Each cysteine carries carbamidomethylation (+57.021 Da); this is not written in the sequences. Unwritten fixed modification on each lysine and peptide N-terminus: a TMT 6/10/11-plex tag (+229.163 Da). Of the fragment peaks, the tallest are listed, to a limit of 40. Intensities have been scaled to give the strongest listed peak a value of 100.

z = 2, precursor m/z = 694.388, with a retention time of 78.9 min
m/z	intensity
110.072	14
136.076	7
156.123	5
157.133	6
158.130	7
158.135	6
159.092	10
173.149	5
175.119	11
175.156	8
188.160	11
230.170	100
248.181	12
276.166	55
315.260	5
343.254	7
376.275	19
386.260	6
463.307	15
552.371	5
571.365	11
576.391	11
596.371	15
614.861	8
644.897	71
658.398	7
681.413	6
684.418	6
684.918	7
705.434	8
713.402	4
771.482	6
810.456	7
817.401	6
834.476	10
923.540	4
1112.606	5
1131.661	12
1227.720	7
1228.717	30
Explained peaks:
175.119,y1
276.166,y2
817.401,y7
343.254,b1
571.365,b3
658.398,b4
771.482,b5
1112.606,b8
315.260,a1
230.170,whole tag
Putative IDs:
* LLDSLPEDTR - 99%
Modifications: only the fixed ones | Calculated monoisotopic mass: 1386.7557 Da | Intensity explained: 38% | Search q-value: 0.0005

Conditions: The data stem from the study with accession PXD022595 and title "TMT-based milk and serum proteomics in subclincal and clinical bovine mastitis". The sample is from Bos taurus. Sample conditions: material: serum. Digest: trypsin. Which instrument? Q Exactive.